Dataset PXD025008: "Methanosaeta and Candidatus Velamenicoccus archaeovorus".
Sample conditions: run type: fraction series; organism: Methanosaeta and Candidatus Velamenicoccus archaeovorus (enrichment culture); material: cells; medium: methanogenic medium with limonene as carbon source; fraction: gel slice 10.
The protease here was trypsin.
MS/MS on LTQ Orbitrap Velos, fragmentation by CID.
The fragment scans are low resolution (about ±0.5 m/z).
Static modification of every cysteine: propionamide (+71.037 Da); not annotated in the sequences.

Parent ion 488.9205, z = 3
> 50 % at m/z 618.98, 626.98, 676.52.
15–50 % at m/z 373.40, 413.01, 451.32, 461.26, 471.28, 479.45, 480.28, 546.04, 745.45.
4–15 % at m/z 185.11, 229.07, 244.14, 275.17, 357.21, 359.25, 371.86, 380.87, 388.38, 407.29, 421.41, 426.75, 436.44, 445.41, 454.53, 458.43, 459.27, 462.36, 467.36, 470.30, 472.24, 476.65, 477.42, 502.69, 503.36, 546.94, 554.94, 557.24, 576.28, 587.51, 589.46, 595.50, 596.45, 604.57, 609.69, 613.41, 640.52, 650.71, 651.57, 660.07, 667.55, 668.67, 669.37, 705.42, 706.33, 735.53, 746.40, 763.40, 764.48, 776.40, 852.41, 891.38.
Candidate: IDKQKFEDWQK
Match confidence: 99%
Molecular formula: C67H101N17O20 | Calculated monoisotopic mass: 1463.7409 Da | Error: -0.8 ppm | Bonds covered: 9 of 10 | Residues whose order the peaks leave open: Q4-K5
Peak assignments: b2 (229.07); y2 (275.17); b3 (357.21); b6^2 (380.87); y9^3 (413.01); y6^2 (426.75); b7^2 (445.41); y10^3 (451.32); y3 (461.26); y3 iso1 (462.36); b4-H2O (467.36); b8^2 (502.69); y8^2 (554.94); y4 (576.28); b5 (613.41); y9^2 (618.98); b10^2 (660.07); y10-H2O^2 (667.55); y10^2 (676.52); y5 (705.42); y5 iso1 (706.33); y6 (852.41)